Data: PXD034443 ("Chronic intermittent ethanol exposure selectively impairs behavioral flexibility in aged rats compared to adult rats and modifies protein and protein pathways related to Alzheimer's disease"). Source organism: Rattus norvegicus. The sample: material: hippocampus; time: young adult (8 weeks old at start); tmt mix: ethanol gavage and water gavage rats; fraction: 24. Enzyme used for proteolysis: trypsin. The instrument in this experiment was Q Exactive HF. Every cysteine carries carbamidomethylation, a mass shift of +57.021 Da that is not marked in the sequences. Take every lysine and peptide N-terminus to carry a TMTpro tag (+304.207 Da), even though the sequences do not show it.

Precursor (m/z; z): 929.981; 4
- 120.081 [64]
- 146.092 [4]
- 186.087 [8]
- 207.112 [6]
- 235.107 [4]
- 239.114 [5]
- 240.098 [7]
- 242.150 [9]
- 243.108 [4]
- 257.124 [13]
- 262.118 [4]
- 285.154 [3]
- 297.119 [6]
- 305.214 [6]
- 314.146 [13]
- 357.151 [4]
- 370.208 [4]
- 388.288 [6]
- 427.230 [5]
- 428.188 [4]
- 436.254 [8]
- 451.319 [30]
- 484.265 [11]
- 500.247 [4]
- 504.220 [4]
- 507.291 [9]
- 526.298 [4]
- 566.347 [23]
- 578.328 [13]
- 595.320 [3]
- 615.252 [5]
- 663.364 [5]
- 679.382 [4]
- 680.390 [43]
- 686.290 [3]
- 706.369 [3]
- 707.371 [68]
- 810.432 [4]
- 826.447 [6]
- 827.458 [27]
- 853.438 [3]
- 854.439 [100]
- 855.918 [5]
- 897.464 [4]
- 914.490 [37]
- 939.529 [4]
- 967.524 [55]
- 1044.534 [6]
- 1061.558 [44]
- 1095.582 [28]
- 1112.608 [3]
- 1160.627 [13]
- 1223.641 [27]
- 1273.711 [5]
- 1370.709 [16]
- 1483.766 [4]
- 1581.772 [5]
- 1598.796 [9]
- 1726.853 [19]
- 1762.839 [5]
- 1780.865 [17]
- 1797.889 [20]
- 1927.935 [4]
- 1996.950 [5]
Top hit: MAAEFIQQFNNQAFSVGQQLVFSFNDK
Match probability: 0.99
Next best: nothing close
Modifications: only the fixed ones
Elemental formula: C157[13C]14H256N38[15N]4O48S
Theoretical neutral mass: 3715.8954 Da
Matched intensity: 90%
Bonds covered: 20 of 26
Precursor neutral mass: 3715.895 Da
Residues the ladder does not order: F14-Q19
Annotated peaks: imm. F = 120.081 | GQ internal = 186.087 | FS-CO internal = 207.112 | FS internal = 235.107 | IQ internal = 242.150 | NQ internal = 243.108 | QQ internal = 257.124 | FN internal = 262.118 | VGQ internal = 285.154 | whole tag = 305.214 | NQA internal = 314.146 | NNQ internal = 357.151 | IQQ internal = 370.208 | GQQL internal = 427.230 | NNQA internal = 428.188 | b1 = 436.254 | y1 = 451.319 | QFNN internal = 504.220 | b2 = 507.291 | y2 = 566.347 | b3 = 578.328 | y3-NH3 = 663.364 | y3 = 680.390 | b4 = 707.371 | y4-NH3 = 810.432 | a5 = 826.447 | y4 = 827.458 | b5 = 854.439 | y5-NH3 = 897.464 | y5 = 914.490 | a6 = 939.529 | b6 = 967.524 | y6-NH3 = 1044.534 | y6 = 1061.558 | b7 = 1095.582 | y7 = 1160.627 | b8 = 1223.641 | y8 = 1273.711 | b9 = 1370.709 | b11-NH3 = 1581.772 | b11 = 1598.796 | b12 = 1726.853 | b13-NH3 = 1780.865 | b13 = 1797.889 | b14-NH3 = 1927.935